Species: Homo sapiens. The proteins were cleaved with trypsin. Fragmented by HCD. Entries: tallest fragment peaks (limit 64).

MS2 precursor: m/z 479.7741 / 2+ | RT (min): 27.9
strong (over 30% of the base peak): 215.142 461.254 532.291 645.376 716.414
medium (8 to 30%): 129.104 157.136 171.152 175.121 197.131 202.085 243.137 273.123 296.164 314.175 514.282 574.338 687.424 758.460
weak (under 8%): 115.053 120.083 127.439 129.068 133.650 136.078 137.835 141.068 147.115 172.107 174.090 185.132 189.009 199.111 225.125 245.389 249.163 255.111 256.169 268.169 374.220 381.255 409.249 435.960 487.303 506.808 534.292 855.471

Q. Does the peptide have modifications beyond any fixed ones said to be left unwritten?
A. No.

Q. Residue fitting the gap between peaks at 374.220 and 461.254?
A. The gap amounts to 87.034; the matching residue is serine (S) at residue mass 87.032.

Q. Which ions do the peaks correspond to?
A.
internal LA-CO: 157.136
y1: 175.121
internal LA: 185.132
a2: 215.142
b2-H2O: 225.125
b2: 243.137
internal ALA: 256.169
b3-H2O: 296.164
b3: 314.175
y3: 374.220
b4-H2O: 409.249
y4: 461.254
y5-H2O: 514.282
y5: 532.291
y6: 645.376
y7: 716.414

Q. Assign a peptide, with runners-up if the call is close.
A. ELALASQAR (prob. 99%)

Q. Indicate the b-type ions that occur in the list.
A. b2 and b3.

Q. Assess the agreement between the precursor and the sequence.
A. Compared with the calculated m/z (479.7694), the error amounts to +9.7 ppm.